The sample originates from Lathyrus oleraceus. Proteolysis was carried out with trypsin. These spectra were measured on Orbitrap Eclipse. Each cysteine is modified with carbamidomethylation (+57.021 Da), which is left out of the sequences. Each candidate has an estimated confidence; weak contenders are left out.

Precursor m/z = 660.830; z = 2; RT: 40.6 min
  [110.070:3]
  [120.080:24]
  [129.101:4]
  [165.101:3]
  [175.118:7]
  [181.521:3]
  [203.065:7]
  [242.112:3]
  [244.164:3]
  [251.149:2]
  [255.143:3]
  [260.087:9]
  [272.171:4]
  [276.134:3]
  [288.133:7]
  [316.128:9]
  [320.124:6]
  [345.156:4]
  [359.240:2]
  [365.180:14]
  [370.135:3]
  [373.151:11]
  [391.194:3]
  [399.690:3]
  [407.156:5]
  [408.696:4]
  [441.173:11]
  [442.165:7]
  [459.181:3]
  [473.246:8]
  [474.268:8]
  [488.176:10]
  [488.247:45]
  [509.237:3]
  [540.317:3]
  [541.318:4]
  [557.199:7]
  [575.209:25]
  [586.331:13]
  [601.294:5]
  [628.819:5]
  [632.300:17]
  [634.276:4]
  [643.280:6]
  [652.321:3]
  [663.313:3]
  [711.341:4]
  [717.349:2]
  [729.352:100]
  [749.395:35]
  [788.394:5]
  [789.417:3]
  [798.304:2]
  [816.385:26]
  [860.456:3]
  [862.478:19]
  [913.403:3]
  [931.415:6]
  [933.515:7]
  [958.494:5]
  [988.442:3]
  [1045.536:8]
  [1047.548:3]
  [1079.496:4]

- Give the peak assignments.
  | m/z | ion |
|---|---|
| 175.118 | y1 +R |
| 272.171 | y2 +P |
| 473.246 | y4 +SN |
| 586.331 | y5 +L |
| 749.395 | y6 +Y |
| 862.478 | y7 +L |
| 933.515 | y8 +A |
| 1047.548 | y9 +N |
| 459.181 | b5 |
| 255.143 | y2-NH3 |
| 370.135 | b4-H2O |
| 441.173 | b5-H2O |
| 652.321 | precursor-NH3 2+ |

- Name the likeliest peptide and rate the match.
  EGSNALYLSNPR
Match probability: 0.99
Likely interfering peptide: QGFGDSPGSPSER (2+, m/z 660.79): y3 391.194, y4 488.247, y6 632.300, y7 729.352, y8 816.385, y9 931.415